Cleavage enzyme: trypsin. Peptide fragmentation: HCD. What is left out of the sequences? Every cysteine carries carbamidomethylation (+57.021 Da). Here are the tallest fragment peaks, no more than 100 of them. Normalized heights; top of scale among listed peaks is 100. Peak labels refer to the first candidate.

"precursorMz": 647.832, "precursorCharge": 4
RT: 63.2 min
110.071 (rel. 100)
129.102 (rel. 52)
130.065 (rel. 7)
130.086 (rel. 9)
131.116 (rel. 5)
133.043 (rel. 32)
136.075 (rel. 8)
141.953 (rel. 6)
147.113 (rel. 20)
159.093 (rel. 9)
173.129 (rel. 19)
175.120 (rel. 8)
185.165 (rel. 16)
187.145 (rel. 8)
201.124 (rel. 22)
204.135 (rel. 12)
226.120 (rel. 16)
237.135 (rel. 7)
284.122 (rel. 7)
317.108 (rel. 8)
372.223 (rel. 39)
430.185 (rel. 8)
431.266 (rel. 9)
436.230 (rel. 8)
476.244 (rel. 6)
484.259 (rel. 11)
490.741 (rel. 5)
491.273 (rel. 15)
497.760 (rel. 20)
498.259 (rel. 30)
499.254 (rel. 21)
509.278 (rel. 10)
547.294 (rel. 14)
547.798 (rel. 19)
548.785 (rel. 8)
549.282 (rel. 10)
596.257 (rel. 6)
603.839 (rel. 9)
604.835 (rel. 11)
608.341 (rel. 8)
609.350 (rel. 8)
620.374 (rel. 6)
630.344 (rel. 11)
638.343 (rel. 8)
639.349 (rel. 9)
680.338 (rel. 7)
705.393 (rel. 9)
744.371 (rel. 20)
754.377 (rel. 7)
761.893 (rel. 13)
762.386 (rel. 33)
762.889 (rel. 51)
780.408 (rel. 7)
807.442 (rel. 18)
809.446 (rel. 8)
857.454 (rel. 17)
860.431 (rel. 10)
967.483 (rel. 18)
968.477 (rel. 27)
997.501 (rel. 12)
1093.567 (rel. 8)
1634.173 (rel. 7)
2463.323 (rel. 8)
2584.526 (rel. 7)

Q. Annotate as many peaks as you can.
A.
y1 +K 147.113
y3 +PQ 372.223
y4 +H 509.278
y5 +V 608.341
y7 +AQ 807.442
y8 +C 967.483
y13+++ 499.254
b6 744.371
b7 +L 857.454
b8++ +H 497.760
b9 +V 1093.567
b9++ 547.294
b10++ +I 603.839
b13++ +SND 761.893
y1-H2O 129.102
y1-NH3 130.086
y4-H2O 491.273
b11-H2O++ 638.343
int(SND) 317.108
int(AQVH) 436.230
H immonium 110.071
C(cam) immonium 133.043

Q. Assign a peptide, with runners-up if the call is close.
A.
  KLQCVDLHVISNDVCAQVHPQK | 99%

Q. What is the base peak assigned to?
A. You are looking at H immonium at m/z 110.071, which corresponds to the immonium ion of histidine.